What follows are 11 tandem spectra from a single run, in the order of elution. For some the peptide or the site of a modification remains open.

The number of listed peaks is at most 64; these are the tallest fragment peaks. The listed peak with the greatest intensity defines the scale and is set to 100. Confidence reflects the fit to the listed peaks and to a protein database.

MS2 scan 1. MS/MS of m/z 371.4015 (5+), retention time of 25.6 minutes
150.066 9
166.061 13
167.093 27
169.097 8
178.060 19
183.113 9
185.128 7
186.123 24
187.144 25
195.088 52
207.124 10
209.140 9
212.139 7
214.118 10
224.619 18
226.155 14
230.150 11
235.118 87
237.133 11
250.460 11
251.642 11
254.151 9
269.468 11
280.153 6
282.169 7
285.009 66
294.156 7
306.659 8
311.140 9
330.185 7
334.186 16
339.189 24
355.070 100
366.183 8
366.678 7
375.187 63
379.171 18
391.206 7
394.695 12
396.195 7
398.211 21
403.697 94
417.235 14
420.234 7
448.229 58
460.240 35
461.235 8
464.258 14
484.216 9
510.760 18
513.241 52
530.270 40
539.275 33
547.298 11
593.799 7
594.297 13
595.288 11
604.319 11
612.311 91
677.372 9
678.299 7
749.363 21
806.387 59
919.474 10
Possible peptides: {"TKPHVNVGTIGHVDH(cam)GK": "likely, 65%", "TKPHVNVGTIGHVDHGK(cam)": "unlikely, 10%", "something else": "unlikely, 25%"}
Peak identities for the first candidate:
int. GH-28	167.093
y2-18	186.123
int. GH	195.088
int. PH-28	207.124
int. HV-28	209.140
b2-18	212.139
int. VN	214.118
int. KP	226.155
b2	230.150
int. PH	235.118
int. HV	237.133
y6^3+	250.460
y7^3+	269.468
b5^2+	282.169
int. GHV	294.156
y5^2+	306.659
b6-18^2+	330.185
int. PHV	334.186
b6^2+	339.189
y6-18^2+	366.183
y6-17^2+	366.678
y6^2+	375.187
y7-18^2+	394.695
y3	398.211
y7^2+	403.697
b8^2+	417.235
int. PHVN	448.229
y8^2+	460.240
b4	464.258
y9^2+	510.760
y4	513.241
y10-18^2+	530.270
y10^2+	539.275
int. PHVNV	547.298
y5-18	594.297
y5-17	595.288
int. PHVNVG	604.319
y5	612.311
b6	677.372
y6	749.363
y7	806.387
y8	919.474

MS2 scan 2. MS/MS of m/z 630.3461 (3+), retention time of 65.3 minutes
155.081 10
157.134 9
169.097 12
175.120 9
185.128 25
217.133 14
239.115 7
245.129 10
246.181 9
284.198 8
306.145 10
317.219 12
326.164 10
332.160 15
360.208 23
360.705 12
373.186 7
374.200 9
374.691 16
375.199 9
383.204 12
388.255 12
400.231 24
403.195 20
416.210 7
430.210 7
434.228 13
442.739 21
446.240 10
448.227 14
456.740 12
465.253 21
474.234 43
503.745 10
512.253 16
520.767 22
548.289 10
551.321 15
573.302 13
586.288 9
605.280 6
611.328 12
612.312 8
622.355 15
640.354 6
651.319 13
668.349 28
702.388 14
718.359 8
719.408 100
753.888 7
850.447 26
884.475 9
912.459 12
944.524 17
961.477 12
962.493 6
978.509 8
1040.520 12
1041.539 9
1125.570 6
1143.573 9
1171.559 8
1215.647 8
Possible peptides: {"IAVVAGYGDVGK(cam)GSAQALR": "unlikely, 35%", "something else": "likely, 65%"}
Peak identities:
a2	157.134
y1	175.120
b2	185.128
b3	284.198
y7	702.388
y14^2+	718.359
y15^2+	753.888
y9	944.524
y12	1215.647

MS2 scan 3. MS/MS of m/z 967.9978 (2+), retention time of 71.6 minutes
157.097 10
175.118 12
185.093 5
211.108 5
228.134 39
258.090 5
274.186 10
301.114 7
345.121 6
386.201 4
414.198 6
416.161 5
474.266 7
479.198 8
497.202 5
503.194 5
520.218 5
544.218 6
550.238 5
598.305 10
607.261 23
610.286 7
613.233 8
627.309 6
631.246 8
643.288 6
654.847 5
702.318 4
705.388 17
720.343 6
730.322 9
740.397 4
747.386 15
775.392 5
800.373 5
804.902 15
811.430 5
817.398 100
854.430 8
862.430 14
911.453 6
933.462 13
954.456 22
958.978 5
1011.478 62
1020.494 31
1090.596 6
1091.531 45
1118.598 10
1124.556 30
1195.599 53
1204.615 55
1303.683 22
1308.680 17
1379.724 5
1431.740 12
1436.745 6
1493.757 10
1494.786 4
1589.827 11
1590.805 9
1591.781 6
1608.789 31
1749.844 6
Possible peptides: {"INVN(deam)GGAIAIGHPIGASGC(cam)R": "confident, 99%"}
Peak identities:
y1	175.118
b2-17	211.108
b2	228.134
int. N(deam)GGA	301.114
y4	479.198
y5	550.238
y12^2+	598.305
y6	607.261
b7-17	610.286
b7	627.309
y13^2+	654.847
y7	720.343
b8	740.397
y16^2+	747.386
y8-17	800.373
y17^2+	804.902
b9	811.430
y8	817.398
y18^2+	854.430
y19^2+	911.453
y9	954.456
parent-18^2+	958.978
y10	1011.478
a12	1090.596
b12	1118.598
y11	1124.556
y12	1195.599
y13	1308.680
y14	1379.724
y15	1436.745
y16	1493.757
y17-17	1591.781
y17	1608.789

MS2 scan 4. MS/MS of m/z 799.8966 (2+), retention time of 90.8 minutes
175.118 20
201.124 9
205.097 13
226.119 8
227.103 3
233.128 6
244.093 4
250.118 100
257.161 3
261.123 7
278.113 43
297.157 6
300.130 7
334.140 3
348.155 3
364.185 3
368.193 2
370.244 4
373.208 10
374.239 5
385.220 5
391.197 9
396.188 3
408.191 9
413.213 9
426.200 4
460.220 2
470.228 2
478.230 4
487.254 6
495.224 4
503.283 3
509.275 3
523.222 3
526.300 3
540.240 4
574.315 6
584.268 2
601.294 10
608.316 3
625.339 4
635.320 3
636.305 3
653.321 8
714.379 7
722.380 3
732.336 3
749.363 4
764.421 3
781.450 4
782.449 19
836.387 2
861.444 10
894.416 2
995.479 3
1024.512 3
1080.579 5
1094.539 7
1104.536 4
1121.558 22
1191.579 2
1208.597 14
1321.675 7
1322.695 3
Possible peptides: {"(cam)-GYLSPYFINNPEK": "likely, 70%", "something else": "unlikely, 30%"}
Peak identities:
int. LS	201.124
int. PE	227.103
int. PY-28	233.128
a2	250.118
int. PY	261.123
b2	278.113
int. SPY	348.155
int. YLS	364.185
y3	373.208
b3	391.197
int. PYF	408.191
b4-18	460.220
y4-17	470.228
b4	478.230
y4	487.254
int. SPYF	495.224
y5-17	584.268
y5	601.294
int. PYFIN	635.320
y6	714.379
int. PYFINN	749.363
y7	861.444
y8	1024.512
b9-18	1094.539
y9-17	1104.536
y9	1121.558
y10-17	1191.579
y10	1208.597
y11	1321.675

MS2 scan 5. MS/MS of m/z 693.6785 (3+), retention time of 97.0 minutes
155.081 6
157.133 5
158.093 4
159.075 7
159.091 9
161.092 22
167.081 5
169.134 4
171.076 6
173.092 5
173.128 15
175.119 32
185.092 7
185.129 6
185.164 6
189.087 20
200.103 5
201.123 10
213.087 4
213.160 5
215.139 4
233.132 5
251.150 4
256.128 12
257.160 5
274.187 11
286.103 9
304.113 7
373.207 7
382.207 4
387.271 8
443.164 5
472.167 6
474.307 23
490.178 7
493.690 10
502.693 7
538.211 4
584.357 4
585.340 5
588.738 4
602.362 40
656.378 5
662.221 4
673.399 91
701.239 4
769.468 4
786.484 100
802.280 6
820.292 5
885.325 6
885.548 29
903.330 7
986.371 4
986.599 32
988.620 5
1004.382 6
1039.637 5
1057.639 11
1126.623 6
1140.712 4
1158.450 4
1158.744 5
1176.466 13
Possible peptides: {"TSDN(deam)AGDGTTTATVLAQSIVR": "probable, 95%"}
Peak identities:
int. TA-18	155.081
int. LA-28	157.133
y1-17	158.093
int. GT	159.075
a2	161.092
b2-18	171.076
int. TA	173.092
int. TV-28	173.128
y1	175.119
int. LA	185.129
int. VL-28	185.164
b2	189.087
int. AQ	200.103
int. TV	201.123
int. VL	213.160
y2-17	257.160
y2	274.187
b3-18	286.103
b3	304.113
int. TATV	373.207
y3	387.271
b5-18	472.167
y4	474.307
b5	490.178
y5-18	584.357
y5-17	585.340
y5	602.362
y6-17	656.378
b7	662.221
y6	673.399
b8-18	701.239
y7	786.484
b9-18	802.280
b9	820.292
y8	885.548
b10-18	903.330
y9	986.599
b11-18	1004.382
y10	1057.639
b13-18	1176.466

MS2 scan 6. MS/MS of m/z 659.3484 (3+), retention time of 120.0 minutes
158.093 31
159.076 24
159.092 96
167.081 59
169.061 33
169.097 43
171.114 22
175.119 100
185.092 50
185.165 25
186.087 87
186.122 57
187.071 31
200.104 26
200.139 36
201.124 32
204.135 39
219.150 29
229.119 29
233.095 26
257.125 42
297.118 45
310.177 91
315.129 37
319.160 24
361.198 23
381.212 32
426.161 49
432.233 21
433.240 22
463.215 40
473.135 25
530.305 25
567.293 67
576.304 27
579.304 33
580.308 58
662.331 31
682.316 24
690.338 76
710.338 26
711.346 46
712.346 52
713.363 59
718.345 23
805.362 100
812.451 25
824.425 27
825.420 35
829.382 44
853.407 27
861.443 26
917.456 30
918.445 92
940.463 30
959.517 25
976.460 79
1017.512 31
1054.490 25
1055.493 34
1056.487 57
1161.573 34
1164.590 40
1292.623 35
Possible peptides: {"EKLDNLVFVIN(deam)C(cam)NLQR": "probable, 90%"}
Peak identities:
y1-17	158.093
y1	175.119
y4	530.305
y5	690.338
y6	805.362
b7	812.451
y7	918.445
b8	959.517
y8	1017.512
y9	1164.590

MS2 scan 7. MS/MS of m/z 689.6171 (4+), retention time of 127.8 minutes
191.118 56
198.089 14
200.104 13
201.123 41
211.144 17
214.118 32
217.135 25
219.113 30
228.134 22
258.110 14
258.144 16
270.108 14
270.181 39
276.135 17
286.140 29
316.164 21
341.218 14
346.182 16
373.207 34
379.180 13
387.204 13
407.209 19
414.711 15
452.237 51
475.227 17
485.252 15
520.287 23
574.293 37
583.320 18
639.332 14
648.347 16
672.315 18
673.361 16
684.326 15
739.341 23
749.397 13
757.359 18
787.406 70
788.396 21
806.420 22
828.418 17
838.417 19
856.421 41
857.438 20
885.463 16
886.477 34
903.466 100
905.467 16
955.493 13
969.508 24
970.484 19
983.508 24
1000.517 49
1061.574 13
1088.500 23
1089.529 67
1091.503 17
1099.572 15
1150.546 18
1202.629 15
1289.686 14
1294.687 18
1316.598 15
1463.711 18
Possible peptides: {"GVLVNSGEAVGVIAAQSIGEPGTQLTMR selected as M+1": "probable, 85%", "something else": "unlikely, 15%"}
Peak identities:
int. AVG	228.134
int. GEA	258.110
int. SIG	258.144
b3	270.181
y5-17^2+	316.164
int. GVIA	341.218
int. LTM	346.182
y3	407.209
y8^2+	452.237
y4	520.287
y5	648.347
y6	749.397
y7-18	788.396
y7	806.420
y16-17^2+	828.418
y8-18	885.463
y17^2+	886.477
y8	903.466
y19-18^2+	955.493
b11	983.508
y10	1089.529
y11	1202.629

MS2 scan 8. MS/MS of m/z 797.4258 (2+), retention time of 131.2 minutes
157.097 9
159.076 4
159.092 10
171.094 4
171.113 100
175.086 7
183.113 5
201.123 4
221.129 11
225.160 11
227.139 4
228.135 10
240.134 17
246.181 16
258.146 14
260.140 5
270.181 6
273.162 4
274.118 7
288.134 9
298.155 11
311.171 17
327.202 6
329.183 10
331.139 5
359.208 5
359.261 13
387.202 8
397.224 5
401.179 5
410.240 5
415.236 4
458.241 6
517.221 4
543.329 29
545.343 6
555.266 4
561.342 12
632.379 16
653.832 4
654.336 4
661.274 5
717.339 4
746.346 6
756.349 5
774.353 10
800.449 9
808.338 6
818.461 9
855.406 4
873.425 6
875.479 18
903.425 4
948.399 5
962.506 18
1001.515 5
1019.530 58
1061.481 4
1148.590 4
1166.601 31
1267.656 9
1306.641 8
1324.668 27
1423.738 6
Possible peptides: {"VAVGTFGSGWAW(ox)LVK": "likely, 70%", "something else": "unlikely, 30%"}
Peak identities:
int. VG	157.097
int. GT	159.076
W immonium	159.092
b2	171.113
int. AVG	228.135
int. VGT-18	240.134
y2	246.181
int. VGT	258.146
b3	270.181
int. AW(ox)	274.118
b4	327.202
int. AVGT	329.183
int. SGW	331.139
y3	359.261
int. AW(ox)L	387.202
b5-18	410.240
int. W(ox)LV	415.236
int. GWAW(ox)	517.221
y4-18	543.329
y4	561.342
y5	632.379
y12-18^2+	653.832
y12-18^2+ 13C	654.336
y6	818.461
y7	875.479
y8	962.506
y9-18	1001.515
y9	1019.530
y10-18	1148.590
y10	1166.601
y11	1267.656
y12	1324.668
y13	1423.738

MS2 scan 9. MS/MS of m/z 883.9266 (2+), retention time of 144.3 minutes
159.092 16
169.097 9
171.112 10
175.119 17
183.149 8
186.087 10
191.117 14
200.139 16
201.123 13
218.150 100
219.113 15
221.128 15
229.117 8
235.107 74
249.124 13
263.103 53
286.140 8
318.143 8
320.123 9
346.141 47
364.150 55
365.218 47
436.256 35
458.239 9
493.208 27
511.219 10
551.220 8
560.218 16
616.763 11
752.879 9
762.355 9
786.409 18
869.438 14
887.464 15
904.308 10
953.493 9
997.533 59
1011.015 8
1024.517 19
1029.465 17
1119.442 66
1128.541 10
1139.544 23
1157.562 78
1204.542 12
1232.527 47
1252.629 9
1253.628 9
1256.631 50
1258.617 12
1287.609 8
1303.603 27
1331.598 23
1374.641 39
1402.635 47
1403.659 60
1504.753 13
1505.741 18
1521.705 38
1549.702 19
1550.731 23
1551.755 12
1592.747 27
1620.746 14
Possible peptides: {"DFTFVC(cam)PTEIVAFAK plus a sodium ion in place of a proton (+21.982 Da), site not determined": "probable, 90%"}
Peak identities:
int. VA	171.112
int. AF-28	191.117
y2-18	200.139
y2-17	201.123
y2	218.150
int. AF	219.113
int. FT-28	221.128
a2	235.107
int. FT	249.124
b2	263.103
b3-18	346.141
b3	364.150
y3	365.218
y4	436.256
b4-18	493.208
b4	511.219
y13^2+	752.879
y9	997.533
b9	1119.442
y10-18	1139.544
y10	1157.562
b10	1232.527
y11	1256.631
a11	1303.603
b11	1331.598
a12	1374.641
b12	1402.635
y13	1504.753
a13	1521.705
b13	1549.702
a14	1592.747
b14	1620.746

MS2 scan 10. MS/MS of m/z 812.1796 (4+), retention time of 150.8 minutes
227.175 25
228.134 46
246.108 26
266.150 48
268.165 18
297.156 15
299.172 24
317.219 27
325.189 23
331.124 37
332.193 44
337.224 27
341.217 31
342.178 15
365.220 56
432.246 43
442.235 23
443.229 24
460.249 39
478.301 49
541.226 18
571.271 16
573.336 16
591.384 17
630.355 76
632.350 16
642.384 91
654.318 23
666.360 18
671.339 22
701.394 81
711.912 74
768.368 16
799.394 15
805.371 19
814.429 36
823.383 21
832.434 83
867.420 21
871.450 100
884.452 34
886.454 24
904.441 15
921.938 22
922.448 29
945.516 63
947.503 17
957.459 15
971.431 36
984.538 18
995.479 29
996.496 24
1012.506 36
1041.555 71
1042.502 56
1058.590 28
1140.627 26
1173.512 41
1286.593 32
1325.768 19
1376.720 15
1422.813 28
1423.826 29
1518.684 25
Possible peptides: {"SGTLTYEAVGQLTALGLGQSSAVGIGGDPIN(deam)GLK": "probable, 90%"}
Peak identities:
int. AVG	228.134
b3	246.108
int. GQL	299.172
y3	317.219
int. LGLG	341.217
y4	432.246
b5-18	442.235
y6	642.384
b8-18	805.371
y8	814.429
b8	823.383
y9	871.450
b9-18	904.441
b9	922.448
y10	984.538
y11	1041.555
y12	1140.627

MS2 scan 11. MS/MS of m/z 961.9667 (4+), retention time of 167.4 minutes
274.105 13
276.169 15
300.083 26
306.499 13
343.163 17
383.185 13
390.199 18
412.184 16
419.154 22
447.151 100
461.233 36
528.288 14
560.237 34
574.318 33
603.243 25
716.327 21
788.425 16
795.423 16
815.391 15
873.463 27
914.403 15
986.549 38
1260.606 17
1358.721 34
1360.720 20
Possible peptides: {"SN(-nh3)DFLFTSESVSEGHPDKVADQISDAVLDAILAQDK": "possible, 40%", "something else": "possible, 60%"}
Peak identities:
int. SEG	274.105
b3	300.083
y3	390.199
a4	419.154
b4	447.151
y4	461.233
b5	560.237
y5	574.318
y8	873.463
y9	986.549
y13	1358.721

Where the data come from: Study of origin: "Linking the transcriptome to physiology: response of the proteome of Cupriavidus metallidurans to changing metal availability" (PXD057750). Sample: Cupriavidus metallidurans CH34. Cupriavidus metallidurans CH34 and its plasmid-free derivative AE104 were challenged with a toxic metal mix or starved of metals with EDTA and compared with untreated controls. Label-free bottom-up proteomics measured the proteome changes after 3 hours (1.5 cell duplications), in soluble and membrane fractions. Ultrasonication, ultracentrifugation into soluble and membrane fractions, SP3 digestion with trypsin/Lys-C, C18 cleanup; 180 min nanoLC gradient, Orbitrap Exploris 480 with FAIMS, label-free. Recorded for this sample: medium: Tris-buffered mineral salt medium with sodium gluconate. Enzyme used for proteolysis: trypsin. Spectra were recorded on Orbitrap Exploris 480 using HCD fragmentation.